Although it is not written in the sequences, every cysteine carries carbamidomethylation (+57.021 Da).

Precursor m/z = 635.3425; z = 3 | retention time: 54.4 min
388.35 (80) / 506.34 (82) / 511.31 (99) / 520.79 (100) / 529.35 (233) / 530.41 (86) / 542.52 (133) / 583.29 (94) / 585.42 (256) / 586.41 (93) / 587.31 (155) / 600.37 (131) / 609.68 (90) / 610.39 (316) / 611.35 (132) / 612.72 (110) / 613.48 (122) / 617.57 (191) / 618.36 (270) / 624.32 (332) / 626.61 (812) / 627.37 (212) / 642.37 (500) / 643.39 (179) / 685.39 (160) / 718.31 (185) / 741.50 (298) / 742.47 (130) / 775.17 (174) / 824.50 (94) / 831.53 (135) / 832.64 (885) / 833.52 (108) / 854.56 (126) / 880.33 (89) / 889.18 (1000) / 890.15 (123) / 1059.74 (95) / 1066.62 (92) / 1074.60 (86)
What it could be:
1. NIKMVMINNNNTELKK	high
Monoisotopic mass: 1903.0019 Da
Precursor mass error: +2.0 ppm
Precursor neutral mass: 1903.006 Da
Residues the ladder does not order: N1-K3, M4-I7, T12-E13, L14-K16
Annotated peaks: 388.35 y3 | 618.36 y5 | 1074.60 y9 | 775.17 y13^2 | 600.37 y5-H2O | 520.79 b9-H2O^2 | 685.39 b12-H2O^2

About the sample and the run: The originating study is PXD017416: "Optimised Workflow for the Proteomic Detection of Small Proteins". Biological source: Bacillus subtilis subsp. subtilis str. 168. Experimental condition: strain: 168 trp+; material: cells; extract: trypsin digest; method: LTQ Orbitrap Elite, CID. Protease for the digest: trypsin. Fragmentation used: CID. Fragment tolerance: 0.5 m/z.